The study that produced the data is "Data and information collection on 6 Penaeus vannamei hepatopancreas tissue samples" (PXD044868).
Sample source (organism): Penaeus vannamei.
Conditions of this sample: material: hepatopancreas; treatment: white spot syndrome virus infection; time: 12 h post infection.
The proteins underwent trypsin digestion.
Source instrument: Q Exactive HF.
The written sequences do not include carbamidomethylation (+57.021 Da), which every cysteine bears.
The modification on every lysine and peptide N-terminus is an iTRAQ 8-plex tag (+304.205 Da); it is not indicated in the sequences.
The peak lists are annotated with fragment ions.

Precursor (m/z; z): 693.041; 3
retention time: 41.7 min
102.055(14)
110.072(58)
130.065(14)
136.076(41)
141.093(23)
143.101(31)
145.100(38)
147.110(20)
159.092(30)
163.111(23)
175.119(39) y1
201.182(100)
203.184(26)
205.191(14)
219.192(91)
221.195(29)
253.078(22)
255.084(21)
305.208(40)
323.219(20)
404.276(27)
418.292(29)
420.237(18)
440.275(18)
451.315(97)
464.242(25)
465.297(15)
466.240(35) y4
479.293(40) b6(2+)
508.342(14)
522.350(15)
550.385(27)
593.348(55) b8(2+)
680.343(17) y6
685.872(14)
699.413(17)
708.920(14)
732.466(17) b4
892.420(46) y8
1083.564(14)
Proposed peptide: RTGLPQLDPDVDFGSR
Confidence: likely, 80%